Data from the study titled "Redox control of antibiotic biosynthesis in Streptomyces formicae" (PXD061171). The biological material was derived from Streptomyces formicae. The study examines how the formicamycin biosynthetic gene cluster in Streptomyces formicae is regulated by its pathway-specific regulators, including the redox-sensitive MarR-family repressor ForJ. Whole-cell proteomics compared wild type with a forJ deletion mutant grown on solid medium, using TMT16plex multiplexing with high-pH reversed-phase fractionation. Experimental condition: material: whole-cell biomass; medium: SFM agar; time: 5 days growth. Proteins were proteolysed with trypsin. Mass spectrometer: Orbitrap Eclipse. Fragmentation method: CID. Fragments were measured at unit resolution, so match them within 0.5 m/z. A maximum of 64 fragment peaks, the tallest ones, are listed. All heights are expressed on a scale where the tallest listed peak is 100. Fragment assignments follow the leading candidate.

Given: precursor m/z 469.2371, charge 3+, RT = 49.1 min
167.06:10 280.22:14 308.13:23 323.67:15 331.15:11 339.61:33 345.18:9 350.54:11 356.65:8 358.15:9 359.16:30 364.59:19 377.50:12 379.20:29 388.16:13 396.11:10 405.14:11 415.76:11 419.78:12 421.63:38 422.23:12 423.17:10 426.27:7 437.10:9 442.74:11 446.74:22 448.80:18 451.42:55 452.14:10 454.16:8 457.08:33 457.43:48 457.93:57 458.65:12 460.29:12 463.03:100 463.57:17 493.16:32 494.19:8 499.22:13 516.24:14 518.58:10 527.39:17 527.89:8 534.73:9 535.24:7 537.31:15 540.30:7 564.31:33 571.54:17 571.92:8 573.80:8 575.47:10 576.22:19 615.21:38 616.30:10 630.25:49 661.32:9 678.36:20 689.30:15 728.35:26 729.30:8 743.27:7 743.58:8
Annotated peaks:
y3+ 359.16
y5+ 575.47
y8++ 421.63
y9++ 457.43
b4+ 493.16
b5+ 564.31
b6++ 339.61
b4+ M+1 494.19
Leading candidate: [+42.0106]-M[+15.9949]TTTALPGTDALR, 0.80
Measured neutral mass: 1404.689 Da